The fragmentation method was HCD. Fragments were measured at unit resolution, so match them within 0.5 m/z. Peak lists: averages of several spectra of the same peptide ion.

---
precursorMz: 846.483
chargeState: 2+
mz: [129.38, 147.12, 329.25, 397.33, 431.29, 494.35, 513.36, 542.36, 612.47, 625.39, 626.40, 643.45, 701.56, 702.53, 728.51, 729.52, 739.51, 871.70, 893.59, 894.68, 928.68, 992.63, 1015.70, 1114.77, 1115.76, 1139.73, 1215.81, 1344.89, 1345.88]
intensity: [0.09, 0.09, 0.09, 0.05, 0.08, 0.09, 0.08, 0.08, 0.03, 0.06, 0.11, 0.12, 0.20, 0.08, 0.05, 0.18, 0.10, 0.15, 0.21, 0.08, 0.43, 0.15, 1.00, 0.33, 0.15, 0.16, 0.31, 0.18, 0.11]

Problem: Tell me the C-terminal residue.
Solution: K, that is, lysine.

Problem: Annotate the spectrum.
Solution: y1 +K 147.12, y6 701.56, y8 +GI 871.70, y9 +G 928.68, y10 +S 1015.70, y11 +V 1114.77, y12 +T 1215.81, y13 +E 1344.89, y14(2+) +I 729.52, y6 isotope 702.53, y11 isotope 1115.76, y13 isotope 1345.88

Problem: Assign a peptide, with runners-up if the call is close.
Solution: FSIETVSGGITNLLLK
Probability: 99%
Could also be: nothing close

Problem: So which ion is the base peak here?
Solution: You are looking at y10 at m/z 1015.70, which corresponds to the last 10 residues (SGGITNLLLK), charge 1+.

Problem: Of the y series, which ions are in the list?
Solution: y1, y6, y8, y9, y10, y11, y12, y13 and y14.

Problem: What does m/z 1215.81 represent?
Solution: The signal at m/z 1215.81 corresponds to y12, namely the last 12 residues (TVSGGITNLLLK), charge 1+.